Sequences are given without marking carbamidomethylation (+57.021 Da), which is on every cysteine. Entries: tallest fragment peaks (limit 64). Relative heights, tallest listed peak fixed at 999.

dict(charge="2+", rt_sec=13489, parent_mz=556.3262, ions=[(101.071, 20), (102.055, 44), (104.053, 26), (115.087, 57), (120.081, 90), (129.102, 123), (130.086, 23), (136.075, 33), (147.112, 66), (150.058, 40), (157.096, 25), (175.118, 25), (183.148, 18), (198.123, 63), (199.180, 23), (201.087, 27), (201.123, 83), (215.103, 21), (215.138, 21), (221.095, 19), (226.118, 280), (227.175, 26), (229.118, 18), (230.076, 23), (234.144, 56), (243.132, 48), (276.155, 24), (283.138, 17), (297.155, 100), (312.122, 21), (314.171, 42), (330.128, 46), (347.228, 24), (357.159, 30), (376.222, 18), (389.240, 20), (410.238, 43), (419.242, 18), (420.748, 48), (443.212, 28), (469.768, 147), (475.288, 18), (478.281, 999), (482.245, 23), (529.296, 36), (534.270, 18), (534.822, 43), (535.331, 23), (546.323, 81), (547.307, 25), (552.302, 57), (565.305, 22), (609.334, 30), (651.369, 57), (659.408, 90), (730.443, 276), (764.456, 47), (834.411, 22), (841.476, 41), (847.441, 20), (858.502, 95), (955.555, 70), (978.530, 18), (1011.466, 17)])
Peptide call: [+43.0058]-IPQAIAQLSK
How sure: almost certain, 99%
Other candidates: none found
Formula: C49H86N14O15
Monoisotopic mass: 1110.6397 Da
Matched intensity: 70%
Bonds covered: 9 of 9
From protein: NADH dehydrogenase [ubiquinone] 1 alpha subcomplex subunit 9, mitochondrial (NDUFA9, Q16795)
Protein positions: 148-157
Precursor neutral mass: 1110.638 Da
Ion assignments: imm Q at 101.071, a1+ at 129.102, y1-NH3+ at 130.086, y1+ at 147.112, b1+ at 157.096, int(PQ-CO) at 198.123, int(LS) at 201.123, int(PQ) at 226.118, y2+ at 234.144, int(PQA) at 297.155, y3+ at 347.228, int(PQAI) at 410.238, y8-H2O++ at 420.748, y9-NH3++ at 469.768, y4+ at 475.288, y9++ at 478.281, y5-NH3+ at 529.296, y5+ at 546.323, int(PQAIAQ) at 609.334, y6+ at 659.408, y7+ at 730.443, y8-NH3+ at 841.476, y8+ at 858.502, y9+ at 955.555

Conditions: Species: Homo sapiens. Recorded for this sample: material: cell line; strain: 59M. Protein cleavage by trypsin. These are HCD spectra.